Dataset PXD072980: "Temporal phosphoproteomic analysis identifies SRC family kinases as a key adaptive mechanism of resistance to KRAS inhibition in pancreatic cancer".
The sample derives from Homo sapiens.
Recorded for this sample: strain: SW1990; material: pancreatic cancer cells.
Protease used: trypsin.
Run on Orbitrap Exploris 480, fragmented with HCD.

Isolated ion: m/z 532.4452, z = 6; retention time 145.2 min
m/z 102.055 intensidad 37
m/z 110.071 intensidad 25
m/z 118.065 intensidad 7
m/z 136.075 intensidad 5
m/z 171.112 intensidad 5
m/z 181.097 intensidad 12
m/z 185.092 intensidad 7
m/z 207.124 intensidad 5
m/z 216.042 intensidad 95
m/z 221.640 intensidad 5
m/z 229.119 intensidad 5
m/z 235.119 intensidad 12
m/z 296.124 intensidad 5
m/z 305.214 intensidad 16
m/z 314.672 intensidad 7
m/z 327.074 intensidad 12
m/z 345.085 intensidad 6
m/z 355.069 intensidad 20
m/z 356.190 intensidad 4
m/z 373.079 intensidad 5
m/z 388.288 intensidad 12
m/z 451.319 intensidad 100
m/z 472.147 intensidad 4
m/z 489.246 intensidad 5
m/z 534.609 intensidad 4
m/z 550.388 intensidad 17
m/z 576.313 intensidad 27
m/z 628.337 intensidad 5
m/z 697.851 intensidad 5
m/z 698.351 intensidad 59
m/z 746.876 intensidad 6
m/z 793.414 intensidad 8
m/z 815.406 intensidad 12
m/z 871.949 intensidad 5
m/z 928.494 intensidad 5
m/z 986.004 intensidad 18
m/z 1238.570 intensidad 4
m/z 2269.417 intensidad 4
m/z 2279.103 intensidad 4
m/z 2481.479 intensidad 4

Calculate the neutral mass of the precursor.
3188.628 Da = 6 × (m/z − 1.00728).

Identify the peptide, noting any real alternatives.
(+304.21)-HGETFTFRDPHLLDPTVEY(+79.97)VK(+304.21)
How sure: high, 99%

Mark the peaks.
451.319	y_1
216.042	immonium Y(ph)
698.351	b_9²⁺
102.055	immonium E
576.313	int(PHLLD)
110.071	immonium H
355.069	int(EY(+79.97)-H2O)
986.004	b_14²⁺
550.388	y_2
305.214	whole tag
235.119	int(PH)
815.406	b_11²⁺
793.414	y_3
314.672	b_3²⁺
746.876	b_10²⁺
345.085	int(EY(+79.97)-CO)
628.337	b_3
229.119	int(LD)
373.079	int(EY(+79.97))
928.494	b_13²⁺
221.640	b_1²⁺
136.075	immonium Y
207.124	int(PH-CO)
871.949	b_12²⁺
472.147	int(VEY(+79.97))
356.190	b_4-H2O²⁺